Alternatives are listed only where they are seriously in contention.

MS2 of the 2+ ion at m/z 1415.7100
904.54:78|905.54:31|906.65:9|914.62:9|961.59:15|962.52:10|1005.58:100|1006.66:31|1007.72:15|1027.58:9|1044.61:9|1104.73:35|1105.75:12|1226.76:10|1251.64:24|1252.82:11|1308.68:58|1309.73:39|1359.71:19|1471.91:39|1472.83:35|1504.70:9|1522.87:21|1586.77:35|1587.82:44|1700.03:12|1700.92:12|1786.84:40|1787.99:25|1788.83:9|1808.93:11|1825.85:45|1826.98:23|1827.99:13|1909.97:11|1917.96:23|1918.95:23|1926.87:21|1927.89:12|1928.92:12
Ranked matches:
* ANLSSQALQMSLDYGFVTPLTSMSIR	0.90
Modified residues: none | Formula: C123H200N32O40S2 | Theoretical neutral mass: 2829.4041 Da | Mass error: +0.5 ppm | Bond coverage: 10 of 25 | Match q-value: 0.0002
Interpreted peaks: y8 = 904.54 | y8 M+1 = 905.54 | y9 = 1005.58 | y9 M+1 = 1006.66 | b10-NH3 = 1027.58 | b10 = 1044.61 | y10 = 1104.73 | y10 M+1 = 1105.75 | b12-H2O = 1226.76 | y11 = 1251.64 | y11 M+1 = 1252.82 | y12 = 1308.68 | y12 M+1 = 1309.73 | b13 = 1359.71 | y13 = 1471.91 | y13 M+1 = 1472.83 | b14-H2O = 1504.70 | b14 = 1522.87 | y14 = 1586.77 | y15 = 1700.03 | y15 M+1 = 1700.92 | y16 = 1786.84 | y16 M+1 = 1787.99 | b17-NH3 = 1808.93 | b17 = 1825.85 | b17 M+1 = 1826.98 | b18-NH3 = 1909.97 | y17 = 1917.96 | y17 M+1 = 1918.95 | b18 = 1926.87 | b18 M+1 = 1927.89

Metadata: Sample: Homo sapiens. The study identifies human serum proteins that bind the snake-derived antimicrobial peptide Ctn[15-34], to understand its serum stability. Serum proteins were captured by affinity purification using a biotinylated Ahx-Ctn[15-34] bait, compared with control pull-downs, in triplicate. The digesting enzyme was trypsin. Which instrument and fragmentation? LTQ Orbitrap Velos and CID. Expect fragment mass errors of up to 0.5 m/z.